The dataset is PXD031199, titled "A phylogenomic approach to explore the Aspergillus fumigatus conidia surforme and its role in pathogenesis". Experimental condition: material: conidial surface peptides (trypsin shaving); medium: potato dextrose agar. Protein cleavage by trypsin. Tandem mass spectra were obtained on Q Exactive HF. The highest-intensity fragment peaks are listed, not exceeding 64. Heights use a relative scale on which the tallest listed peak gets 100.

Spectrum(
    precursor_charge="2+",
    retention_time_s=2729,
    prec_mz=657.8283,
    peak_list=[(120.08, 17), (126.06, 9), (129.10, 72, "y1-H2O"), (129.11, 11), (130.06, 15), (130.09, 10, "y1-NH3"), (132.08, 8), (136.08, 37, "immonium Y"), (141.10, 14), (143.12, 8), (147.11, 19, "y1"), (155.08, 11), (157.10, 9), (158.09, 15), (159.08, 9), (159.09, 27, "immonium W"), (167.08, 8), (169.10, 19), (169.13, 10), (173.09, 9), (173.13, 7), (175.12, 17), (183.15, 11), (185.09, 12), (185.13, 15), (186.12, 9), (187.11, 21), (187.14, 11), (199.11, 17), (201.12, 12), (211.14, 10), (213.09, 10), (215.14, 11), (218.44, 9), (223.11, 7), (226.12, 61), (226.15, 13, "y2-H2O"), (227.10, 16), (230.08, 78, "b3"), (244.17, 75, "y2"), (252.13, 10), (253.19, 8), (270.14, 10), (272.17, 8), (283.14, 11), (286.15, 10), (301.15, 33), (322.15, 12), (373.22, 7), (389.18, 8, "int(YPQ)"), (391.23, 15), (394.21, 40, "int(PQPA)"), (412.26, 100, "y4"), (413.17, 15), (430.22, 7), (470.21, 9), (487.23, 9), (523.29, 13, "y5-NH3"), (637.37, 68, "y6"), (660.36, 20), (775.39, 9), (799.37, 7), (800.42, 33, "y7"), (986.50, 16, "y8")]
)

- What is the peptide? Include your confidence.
  GGDVWYPQPAPK
Confidence in the match: 0.99